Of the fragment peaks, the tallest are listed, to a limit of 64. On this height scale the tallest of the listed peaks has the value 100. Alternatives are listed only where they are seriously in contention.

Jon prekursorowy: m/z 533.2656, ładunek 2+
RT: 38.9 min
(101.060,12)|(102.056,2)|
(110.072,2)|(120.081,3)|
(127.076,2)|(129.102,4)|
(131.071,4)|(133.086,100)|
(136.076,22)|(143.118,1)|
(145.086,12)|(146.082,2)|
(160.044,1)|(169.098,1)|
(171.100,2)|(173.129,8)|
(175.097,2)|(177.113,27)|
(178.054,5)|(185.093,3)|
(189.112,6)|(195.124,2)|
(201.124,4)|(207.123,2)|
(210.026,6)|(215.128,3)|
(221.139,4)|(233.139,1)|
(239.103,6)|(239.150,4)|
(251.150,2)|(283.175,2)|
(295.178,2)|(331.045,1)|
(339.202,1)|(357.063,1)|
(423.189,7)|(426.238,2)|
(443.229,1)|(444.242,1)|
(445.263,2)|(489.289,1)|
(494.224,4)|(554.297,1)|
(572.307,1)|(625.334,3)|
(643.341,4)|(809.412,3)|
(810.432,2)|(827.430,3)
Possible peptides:
* SLGSVQAPSYG (near certain, 99%)
Molecular formula: C46H72N12O17
Calculated mass: 1064.5138 Da
Backbone bonds with an ion: 5 of 10
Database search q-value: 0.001
From protein: Keratin, type I cytoskeletal 18 (KRT18, P05783)
Residues: 15-25
Taxon: Homo sapiens
Peak annotations:
y2: 239.103
y4: 423.189
y5: 494.224
b2: 201.124
b5: 444.242
b6: 572.307
b7: 643.341
b9: 827.430
b5-H2O: 426.238
b6-H2O: 554.297
b7-H2O: 625.334
b9-H2O: 809.412
a2: 173.129
imm. Y: 136.076

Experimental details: Species sampled: Homo sapiens. Enzyme field: none; sample not digested. Data acquired on Orbitrap Exploris 480.